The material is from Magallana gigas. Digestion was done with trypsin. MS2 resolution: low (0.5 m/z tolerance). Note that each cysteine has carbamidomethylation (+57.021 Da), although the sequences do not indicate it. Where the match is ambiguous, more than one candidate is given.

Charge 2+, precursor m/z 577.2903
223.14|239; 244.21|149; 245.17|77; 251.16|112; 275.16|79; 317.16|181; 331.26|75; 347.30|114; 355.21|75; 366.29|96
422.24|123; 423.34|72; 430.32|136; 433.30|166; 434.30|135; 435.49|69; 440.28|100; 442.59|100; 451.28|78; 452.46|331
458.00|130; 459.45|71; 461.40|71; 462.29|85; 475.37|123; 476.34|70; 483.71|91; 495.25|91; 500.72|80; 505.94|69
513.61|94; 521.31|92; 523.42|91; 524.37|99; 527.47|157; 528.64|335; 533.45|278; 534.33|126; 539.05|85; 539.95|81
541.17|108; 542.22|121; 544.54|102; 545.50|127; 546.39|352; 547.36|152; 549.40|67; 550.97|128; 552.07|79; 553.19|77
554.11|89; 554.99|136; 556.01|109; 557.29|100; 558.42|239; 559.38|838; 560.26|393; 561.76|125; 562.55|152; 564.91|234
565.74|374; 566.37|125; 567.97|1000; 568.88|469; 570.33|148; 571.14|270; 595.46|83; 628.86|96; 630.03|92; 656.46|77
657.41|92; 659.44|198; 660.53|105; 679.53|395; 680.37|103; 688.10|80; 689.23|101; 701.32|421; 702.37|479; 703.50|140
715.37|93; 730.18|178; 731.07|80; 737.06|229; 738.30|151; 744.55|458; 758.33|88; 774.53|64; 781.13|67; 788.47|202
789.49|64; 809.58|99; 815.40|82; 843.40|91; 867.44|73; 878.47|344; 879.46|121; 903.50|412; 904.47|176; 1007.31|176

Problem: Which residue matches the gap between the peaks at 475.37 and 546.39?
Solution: A difference of 71.02 is observed; it matches alanine (A), residue mass 71.04.

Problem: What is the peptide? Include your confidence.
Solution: SYDELAKAEK, high

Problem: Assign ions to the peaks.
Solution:
y8+	903.50
y5+	546.39
b8+	878.47
y8++	452.46
a2+	223.14
y7+	788.47
y6+	659.44
y8+ isotope	904.47
y5+ isotope	547.36
y4+	475.37
b8+ isotope	879.46
y3+	347.30
b2+	251.16
y6+ isotope	660.53
b3+	366.29
b4+	495.25